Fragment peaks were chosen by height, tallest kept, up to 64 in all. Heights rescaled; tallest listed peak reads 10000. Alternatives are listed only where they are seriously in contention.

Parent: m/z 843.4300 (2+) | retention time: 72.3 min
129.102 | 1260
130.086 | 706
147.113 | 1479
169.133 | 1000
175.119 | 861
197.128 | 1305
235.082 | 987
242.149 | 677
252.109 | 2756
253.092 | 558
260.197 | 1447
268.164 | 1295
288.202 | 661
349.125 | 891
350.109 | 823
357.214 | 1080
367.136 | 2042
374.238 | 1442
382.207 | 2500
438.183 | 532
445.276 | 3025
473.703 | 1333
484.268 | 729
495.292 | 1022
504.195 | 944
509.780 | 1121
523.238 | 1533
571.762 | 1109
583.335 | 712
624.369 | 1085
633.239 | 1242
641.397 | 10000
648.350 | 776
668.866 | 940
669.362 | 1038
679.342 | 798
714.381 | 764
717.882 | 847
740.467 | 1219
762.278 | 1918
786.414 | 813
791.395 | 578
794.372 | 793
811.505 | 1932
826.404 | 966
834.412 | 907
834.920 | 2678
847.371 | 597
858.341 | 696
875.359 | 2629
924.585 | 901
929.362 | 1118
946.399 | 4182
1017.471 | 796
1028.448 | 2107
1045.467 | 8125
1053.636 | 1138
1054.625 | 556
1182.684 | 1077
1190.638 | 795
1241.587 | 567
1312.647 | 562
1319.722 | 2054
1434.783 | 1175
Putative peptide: NHDHQ(+0.98)EIAVPVANLK (confidence 99%)
Chemical formula: C73H116N22O24 | Monoisotopic mass: 1684.8533 Da | Precursor error: -4.6 ppm | Bond coverage: 14 of 14 | Protein's organism: Homo sapiens | Precursor neutral mass: 1684.845 Da | Stretches of unproven order: none
Ions assigned:
* 641.397 = y6
* 1045.467 = b9
* 946.399 = b8
* 445.276 = y4
* 252.109 = b2
* 834.920 = parent-NH3^2
* 875.359 = b7
* 382.207 = int. PVAN
* 1028.448 = b9-NH3
* 1319.722 = y12
* 367.136 = b3
* 811.505 = y8
* 762.278 = b6
* 523.238 = b9^2
* 147.113 = y1
* 260.197 = y2
* 374.238 = y3
* 473.703 = b8^2
* 197.128 = int. VP
* 268.164 = int. AVP
* 129.102 = y1-H2O
* 633.239 = b5
* 740.467 = y7
* 1053.636 = y10
* 929.362 = b8-NH3
* 571.762 = b10^2
* 624.369 = y6-NH3
* 357.214 = y3-NH3
* 1182.684 = y11
* 495.292 = int. PVANL
* 169.133 = int. VP-CO
* 235.082 = b2-NH3
* 504.195 = b4
* 924.585 = y9
* 349.125 = b3-H2O
* 717.882 = y13^2
* 350.109 = b3-NH3
* 786.414 = y14^2
* 1017.471 = a9
* 130.086 = y1-NH3
* 858.341 = b7-NH3
* 847.371 = a7
* 1241.587 = b11
* 253.092 = int. HD
* 438.183 = b7^2

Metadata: The sample under study is from Homo sapiens. Recorded for this sample: run type: fraction series; strain: HEK293; material: cells; dose: 250 µg peptide; fraction: 05. The protease used was trypsin. For these spectra the fragmentation method was HCD.